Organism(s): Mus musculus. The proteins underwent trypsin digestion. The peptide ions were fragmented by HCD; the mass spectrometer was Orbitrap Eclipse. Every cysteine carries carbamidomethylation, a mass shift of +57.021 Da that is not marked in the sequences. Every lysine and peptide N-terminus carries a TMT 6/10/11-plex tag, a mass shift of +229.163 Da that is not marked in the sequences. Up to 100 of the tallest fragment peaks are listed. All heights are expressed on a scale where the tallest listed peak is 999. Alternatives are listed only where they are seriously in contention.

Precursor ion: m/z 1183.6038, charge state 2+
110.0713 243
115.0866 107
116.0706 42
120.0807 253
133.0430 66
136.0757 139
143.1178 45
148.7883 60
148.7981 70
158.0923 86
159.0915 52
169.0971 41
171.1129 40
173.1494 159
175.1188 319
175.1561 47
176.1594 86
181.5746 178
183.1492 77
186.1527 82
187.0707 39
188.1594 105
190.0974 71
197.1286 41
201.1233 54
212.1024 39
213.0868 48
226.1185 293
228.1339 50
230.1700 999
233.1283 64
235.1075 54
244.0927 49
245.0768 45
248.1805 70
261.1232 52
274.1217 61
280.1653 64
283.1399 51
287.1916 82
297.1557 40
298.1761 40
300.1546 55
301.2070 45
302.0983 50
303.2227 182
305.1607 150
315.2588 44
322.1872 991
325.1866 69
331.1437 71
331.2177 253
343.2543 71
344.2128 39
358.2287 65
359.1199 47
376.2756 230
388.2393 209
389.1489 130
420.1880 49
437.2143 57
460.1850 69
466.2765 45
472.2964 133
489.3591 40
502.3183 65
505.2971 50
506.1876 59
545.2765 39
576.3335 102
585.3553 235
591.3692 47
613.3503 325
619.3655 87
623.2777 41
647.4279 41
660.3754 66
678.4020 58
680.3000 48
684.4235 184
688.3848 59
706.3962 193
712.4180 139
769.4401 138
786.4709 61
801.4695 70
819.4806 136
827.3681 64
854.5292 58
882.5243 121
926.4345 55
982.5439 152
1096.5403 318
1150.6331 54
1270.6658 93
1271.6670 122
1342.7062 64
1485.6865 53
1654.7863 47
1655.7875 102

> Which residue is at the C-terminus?
Arginine (R)

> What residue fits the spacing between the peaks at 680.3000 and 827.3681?
A difference of 147.0681 is observed; it matches phenylalanine (F), residue mass 147.0684.

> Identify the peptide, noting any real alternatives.
TGPQVGLCLDAVVFGGEDFR (confident)

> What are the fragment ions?
120.0807 immonium F; 133.0430 immonium C(cam); 158.0923 y1-NH3; 175.1188 y1; 230.1700 whole tag; 244.0927 int GGE; 283.1399 int GPQ; 300.1546 int LDA; 302.0983 int GED; 303.2227 a1; 305.1607 y2-NH3; 322.1872 y2; 325.1866 int PQV; 331.1437 int GLC; 331.2177 b1; 359.1199 int GGED; 388.2393 b2; 389.1489 int CLD; 420.1880 y3-NH3; 437.2143 y3; 460.1850 int CLDA; 585.3553 a4; 613.3503 b4; 623.2777 y5; 680.3000 y6; 684.4235 a5; 712.4180 b5; 769.4401 b6; 827.3681 y7; 854.5292 a7; 882.5243 b7; 926.4345 y8; 1096.5403 y10; 1270.6658 b10; 1271.6670 b10 M+1; 1654.7863 y15

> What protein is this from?
Citramalyl-CoA lyase, mitochondrial (Clybl, Q8R4N0), residues 187 to 206.

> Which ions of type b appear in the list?
b1, b2, b4, b5, b6, b7 and b10.

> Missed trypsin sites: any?
No site was missed.

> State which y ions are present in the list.
y1, y2, y3, y5, y6, y7, y8, y10 and y15.